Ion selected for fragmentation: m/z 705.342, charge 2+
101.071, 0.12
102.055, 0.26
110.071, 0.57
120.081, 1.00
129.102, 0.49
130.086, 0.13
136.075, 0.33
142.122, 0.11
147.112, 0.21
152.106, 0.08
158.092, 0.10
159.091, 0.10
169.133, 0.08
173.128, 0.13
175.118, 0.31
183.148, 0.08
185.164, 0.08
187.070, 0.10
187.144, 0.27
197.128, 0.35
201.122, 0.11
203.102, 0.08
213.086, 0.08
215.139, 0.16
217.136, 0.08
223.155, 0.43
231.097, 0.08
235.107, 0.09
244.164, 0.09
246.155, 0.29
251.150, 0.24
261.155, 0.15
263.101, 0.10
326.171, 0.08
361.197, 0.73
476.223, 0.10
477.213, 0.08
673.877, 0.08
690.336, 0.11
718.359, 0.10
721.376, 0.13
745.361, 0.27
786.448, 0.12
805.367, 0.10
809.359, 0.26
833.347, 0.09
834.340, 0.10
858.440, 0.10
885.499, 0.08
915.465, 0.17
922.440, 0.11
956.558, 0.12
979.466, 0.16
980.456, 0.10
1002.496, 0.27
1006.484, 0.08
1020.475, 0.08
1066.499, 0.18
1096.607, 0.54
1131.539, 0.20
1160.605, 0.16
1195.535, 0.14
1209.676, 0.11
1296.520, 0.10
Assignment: LTESGLSM[Oxidation]VDWR (0.99)
Explained intensity: 36%; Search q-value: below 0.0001; Protein: COX15 (MEDL_57111, A0A8S3UUY7); Protein positions: 107-118; Organism: Mytilus edulis; Residues whose order the peaks leave open: L1-T2, S7-V9
Fragment ions:
m/z 175.12: y1+
m/z 361.20: y2+
m/z 476.22: y3+
m/z 809.36: y6+
m/z 922.44: y7+
m/z 979.47: y8+
m/z 1066.50: y9+
m/z 1195.54: y10+
m/z 215.14: b2+
m/z 158.09: y1-NH3+
m/z 745.36: y6-CH4SO+
m/z 858.44: y7-CH4SO+
m/z 915.47: y8-CH4SO+
m/z 1002.50: y9-CH4SO+
m/z 1131.54: y10-CH4SO+
m/z 197.13: b2-H2O+
m/z 326.17: b3-H2O+
m/z 187.14: a2+
m/z 102.06: E immonium
m/z 159.09: W immonium

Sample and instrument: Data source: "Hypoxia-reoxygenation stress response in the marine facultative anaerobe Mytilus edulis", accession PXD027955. Biological source: Mytilus edulis. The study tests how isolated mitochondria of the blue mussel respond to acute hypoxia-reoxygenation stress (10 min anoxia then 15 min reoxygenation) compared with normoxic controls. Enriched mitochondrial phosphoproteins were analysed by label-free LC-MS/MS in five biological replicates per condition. Sample conditions: material: digestive gland mitochondria; extract: phosphoprotein enrichment; treatment: normoxic control. Digestion protease: trypsin. Run on Q Exactive.